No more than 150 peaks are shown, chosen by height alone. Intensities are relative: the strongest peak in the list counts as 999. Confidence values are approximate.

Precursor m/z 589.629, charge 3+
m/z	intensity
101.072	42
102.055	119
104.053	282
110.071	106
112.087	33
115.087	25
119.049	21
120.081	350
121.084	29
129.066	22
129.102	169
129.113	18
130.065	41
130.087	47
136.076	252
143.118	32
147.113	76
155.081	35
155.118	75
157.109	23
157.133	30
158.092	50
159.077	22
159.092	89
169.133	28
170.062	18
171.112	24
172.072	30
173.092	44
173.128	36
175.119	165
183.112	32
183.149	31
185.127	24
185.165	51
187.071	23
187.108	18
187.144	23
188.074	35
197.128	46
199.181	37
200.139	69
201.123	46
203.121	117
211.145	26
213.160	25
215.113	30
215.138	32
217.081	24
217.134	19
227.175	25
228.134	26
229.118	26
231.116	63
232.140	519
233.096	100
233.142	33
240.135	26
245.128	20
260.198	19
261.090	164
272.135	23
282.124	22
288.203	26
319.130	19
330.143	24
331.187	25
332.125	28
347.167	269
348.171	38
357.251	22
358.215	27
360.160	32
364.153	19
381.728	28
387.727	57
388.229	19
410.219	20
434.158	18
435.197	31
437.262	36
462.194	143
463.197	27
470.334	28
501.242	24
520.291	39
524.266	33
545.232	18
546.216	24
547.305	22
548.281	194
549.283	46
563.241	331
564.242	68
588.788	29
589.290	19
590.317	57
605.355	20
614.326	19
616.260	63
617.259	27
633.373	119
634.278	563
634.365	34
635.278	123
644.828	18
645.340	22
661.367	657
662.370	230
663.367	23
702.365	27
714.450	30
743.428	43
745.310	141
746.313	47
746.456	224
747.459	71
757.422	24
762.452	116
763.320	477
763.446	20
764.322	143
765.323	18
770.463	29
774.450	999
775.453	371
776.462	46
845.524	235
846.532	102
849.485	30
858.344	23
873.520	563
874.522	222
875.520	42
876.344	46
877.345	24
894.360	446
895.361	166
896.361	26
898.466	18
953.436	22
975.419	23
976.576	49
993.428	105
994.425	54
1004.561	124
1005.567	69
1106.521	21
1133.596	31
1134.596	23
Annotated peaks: [(175.119, "y1 +R"), (232.140, "y2 +G"), (347.167, "y3 +D"), (462.194, "y4 +D"), (563.241, "y5 +T"), (282.124, "y5^2+"), (634.278, "y6 +A"), (763.320, "y7 +E"), (894.360, "y8 +M"), (993.428, "y9 +V"), (1106.521, "y10 +L"), (272.135, "b2 +RD"), (435.197, "b3 +Y"), (548.281, "b4 +L"), (661.367, "b5 +L"), (331.187, "b5^2+"), (774.450, "b6 +L"), (387.727, "b6^2+"), (873.520, "b7 +V"), (437.262, "b7^2+"), (1004.561, "b8 +M"), (1133.596, "b9 +E"), (157.109, "y1-18"), (158.092, "y1-17"), (215.113, "y2-17"), (330.143, "y3-17"), (545.232, "y5-18"), (546.216, "y5-17"), (745.310, "y7-18"), (876.344, "y8-18"), (975.419, "y9-18"), (757.422, "b6-17"), (644.828, "b11-17^2+"), (129.113, "a1"), (520.291, "a4"), (633.373, "a5"), (746.456, "a6"), (845.524, "a7"), (155.081, "internal-AT-18"), (173.092, "internal-AT"), (185.165, "internal-LV-28"), (199.181, "internal-LL-28"), (203.121, "internal-VM-28"), (213.160, "internal-LV"), (217.081, "internal-TD"), (227.175, "internal-LL"), (231.116, "internal-VM"), (233.096, "internal-ME-28"), (261.090, "internal-ME"), (332.125, "internal-MEA"), (360.160, "internal-VME"), (102.055, "imm E"), (104.053, "imm M"), (112.087, "imm R-17"), (136.076, "imm Y"), (233.142, "y2 M+1"), (348.171, "y3 M+1"), (388.229, "b6^2+ M+1"), (463.197, "y4 M+1"), (549.283, "b4 M+1"), (564.242, "y5 M+1"), (635.278, "y6 M+1"), (662.370, "b5 M+1"), (746.313, "y7-18 M+1"), (747.459, "a6 M+1"), (764.322, "y7 M+1"), (765.323, "y7 M+2"), (775.453, "b6 M+1"), (776.462, "b6 M+2"), (846.532, "a7 M+1"), (874.522, "b7 M+1"), (875.520, "b7 M+2"), (877.345, "y8-18 M+1"), (895.361, "y8 M+1"), (896.361, "y8 M+2"), (994.425, "y9 M+1"), (1005.567, "b8 M+1"), (1134.596, "b9 M+1")]
Leading candidate: RDYLLLVMEATDDGR (prob. 99%)
Chemical formula: C75H123N21O26S | Theoretical neutral mass: 1765.8669 Da | Matched intensity: 78% | Bond coverage: 13 of 14 | Organism: Mus musculus | Precursor neutral mass: 1765.865 Da

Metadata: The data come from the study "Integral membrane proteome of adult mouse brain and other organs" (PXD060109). The sample was prepared from Mus musculus. The sample: genotype: wild type; material: lung; extract: integral membrane fraction (carbonate-extracted); time: adult. The digestion used trypsin.